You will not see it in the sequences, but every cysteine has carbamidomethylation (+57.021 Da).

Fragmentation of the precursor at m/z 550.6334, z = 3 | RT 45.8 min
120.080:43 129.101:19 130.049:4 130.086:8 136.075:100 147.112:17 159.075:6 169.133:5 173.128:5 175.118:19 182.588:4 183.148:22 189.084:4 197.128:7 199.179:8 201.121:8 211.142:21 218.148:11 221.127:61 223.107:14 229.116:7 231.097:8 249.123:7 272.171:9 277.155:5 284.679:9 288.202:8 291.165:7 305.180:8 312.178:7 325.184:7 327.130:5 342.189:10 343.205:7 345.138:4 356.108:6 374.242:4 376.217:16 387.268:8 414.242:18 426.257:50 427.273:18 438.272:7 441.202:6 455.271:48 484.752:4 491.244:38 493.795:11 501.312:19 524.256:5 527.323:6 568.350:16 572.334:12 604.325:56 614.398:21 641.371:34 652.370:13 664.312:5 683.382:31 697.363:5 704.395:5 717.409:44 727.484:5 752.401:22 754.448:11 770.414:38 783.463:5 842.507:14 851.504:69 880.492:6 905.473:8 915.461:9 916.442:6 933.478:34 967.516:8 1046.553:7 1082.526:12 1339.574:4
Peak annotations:
| m/z | ion |
|---|---|
| 136.075 | Imm-Y |
| 604.325 | y6 |
| 455.271 | b4 |
| 717.409 | y7 |
| 770.414 | b7 |
| 491.244 | y5 |
| 933.478 | b8 |
| 683.382 | b6 |
| 752.401 | b14^2+ |
| 129.101 | y1-18 |
| 427.273 | a4 |
| 147.112 | y1 |
| 376.217 | y4 |
| 568.350 | b5 |
| 1082.526 | y10 |
| 218.148 | y2 |
| 342.189 | b3 |
| 284.679 | b5^2+ |
| 915.461 | b8-18 |
| 305.180 | y3 |
| 130.086 | y1-17 |
| 201.121 | y2-17 |
| 967.516 | y9 |
| 905.473 | a8 |
| 229.116 | LD internal |
| 1046.553 | b9 |
| 159.075 | AS internal |
| 916.442 | b8-17 |
| 277.155 | YL internal |
| 345.138 | DASA internal |
Peptide: RANILDSYLLDASAK (very strong)
PTMs: none
Error: -0.0 ppm
Matched intensity: 50%
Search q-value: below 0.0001
Protein's organism: Caenorhabditis elegans

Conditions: Sample species: Caenorhabditis elegans. The sample: material: embryos; treatment: heat stress (26 °C); extract: GFP-Trap immunoprecipitation. Digestion enzyme: trypsin. Note that the data were acquired on Orbitrap Exploris 480 with HCD fragmentation.